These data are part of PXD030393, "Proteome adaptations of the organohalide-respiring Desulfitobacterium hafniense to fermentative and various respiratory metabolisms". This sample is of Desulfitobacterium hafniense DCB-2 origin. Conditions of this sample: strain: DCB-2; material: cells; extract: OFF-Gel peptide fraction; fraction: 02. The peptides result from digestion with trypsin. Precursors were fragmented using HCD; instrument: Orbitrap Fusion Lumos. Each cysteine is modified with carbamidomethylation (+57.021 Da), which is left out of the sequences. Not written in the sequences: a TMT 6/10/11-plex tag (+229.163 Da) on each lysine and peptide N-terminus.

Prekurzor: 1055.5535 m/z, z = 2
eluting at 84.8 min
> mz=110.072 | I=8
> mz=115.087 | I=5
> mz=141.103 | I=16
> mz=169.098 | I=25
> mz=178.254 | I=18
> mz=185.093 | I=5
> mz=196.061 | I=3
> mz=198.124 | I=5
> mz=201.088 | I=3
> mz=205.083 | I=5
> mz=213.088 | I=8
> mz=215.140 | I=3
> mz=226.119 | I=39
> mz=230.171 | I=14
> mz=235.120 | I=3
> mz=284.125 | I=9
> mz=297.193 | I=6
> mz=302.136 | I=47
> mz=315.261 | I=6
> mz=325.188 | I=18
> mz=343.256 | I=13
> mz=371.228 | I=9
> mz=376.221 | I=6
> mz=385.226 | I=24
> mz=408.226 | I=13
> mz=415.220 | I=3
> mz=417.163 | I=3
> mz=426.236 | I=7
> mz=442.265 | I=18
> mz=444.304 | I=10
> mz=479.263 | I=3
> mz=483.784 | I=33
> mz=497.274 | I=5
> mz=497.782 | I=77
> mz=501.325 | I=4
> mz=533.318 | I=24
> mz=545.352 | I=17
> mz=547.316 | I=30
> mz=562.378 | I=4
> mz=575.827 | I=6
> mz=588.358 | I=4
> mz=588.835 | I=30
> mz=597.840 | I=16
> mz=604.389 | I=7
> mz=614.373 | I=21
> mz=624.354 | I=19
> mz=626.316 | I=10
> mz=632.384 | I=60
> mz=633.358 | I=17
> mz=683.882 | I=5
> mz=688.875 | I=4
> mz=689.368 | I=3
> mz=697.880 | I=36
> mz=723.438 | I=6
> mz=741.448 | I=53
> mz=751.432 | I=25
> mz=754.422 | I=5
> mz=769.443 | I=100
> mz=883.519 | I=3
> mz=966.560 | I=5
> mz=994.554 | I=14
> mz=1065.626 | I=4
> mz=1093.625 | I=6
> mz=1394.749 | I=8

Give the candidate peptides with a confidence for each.
LTTSHPQVTAELVSDPAD (almost certain, 99%)

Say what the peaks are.
110.07 = H immonium; 141.10 = int. PA-CO; 169.10 = int. PA; 185.09 = int. DP-CO; 198.12 = int. PQ-CO; 201.09 = int. AE; 205.08 = y2; 213.09 = int. DP; 226.12 = int. PQ; 230.17 = intact tag; 235.12 = int. HP; 284.13 = y3-H2O; 302.14 = y3; 315.26 = a1; 325.19 = int. PQV; 343.26 = b1; 415.22 = int. TAEL; 417.16 = y4; 426.24 = int. PQVT; 444.30 = b2; 497.27 = int. PQVTA; 545.35 = b3; 588.84 = b9-H2O^2+; 597.84 = b9^2+; 604.39 = a4; 614.37 = b4-H2O; 624.35 = b10-H2O^2+; 626.32 = int. PQVTAE; 632.38 = b4; 633.36 = b10^2+; 688.88 = b11-H2O^2+; 689.37 = b11-NH3^2+; 697.88 = b11^2+; 741.45 = a5; 751.43 = b5-H2O; 754.42 = b12^2+; 769.44 = b5; 966.56 = a7; 994.55 = b7; 1065.63 = a8; 1093.63 = b8; 1394.75 = b11